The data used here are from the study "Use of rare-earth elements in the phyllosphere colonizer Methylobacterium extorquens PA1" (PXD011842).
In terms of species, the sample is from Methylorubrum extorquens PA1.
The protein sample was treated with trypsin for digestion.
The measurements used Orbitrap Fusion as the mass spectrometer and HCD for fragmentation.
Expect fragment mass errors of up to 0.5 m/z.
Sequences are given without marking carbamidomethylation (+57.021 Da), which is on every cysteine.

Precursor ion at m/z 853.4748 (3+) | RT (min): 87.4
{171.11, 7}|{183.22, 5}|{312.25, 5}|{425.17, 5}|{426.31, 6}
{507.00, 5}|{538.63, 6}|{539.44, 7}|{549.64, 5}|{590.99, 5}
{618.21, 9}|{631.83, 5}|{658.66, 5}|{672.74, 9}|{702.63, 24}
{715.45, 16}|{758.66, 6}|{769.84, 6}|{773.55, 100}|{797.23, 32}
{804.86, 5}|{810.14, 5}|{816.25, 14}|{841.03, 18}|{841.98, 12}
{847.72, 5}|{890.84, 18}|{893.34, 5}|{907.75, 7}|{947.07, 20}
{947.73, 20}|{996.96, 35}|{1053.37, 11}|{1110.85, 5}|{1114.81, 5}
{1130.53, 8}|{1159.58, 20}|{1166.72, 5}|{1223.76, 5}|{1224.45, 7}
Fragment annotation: {"y15²⁺": 841.03, "y16²⁺": 890.84, "y17²⁺": 947.07, "y17³⁺": 631.83, "y18²⁺": 996.96, "y19²⁺": 1053.37, "y19³⁺": 702.63, "y20²⁺": 1110.85, "y21²⁺": 1159.58, "y21³⁺": 773.55, "y22³⁺": 797.23, "b2": 171.11, "b19³⁺": 672.74, "y10 or b11": 1130.53, "precursor-H2O³⁺": 847.72}
Sequence: LGAPDLVLVHDAARPFVDEALIAR
Certainty: 0.90
Alternative assignments: none
Monoisotopic mass: 2557.4017 Da
Precursor mass error: +0.4 ppm
Explained intensity: 64%
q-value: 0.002
Protein: Bifunctional enzyme IspD/IspF (ispDF, A0AAX3WBI1)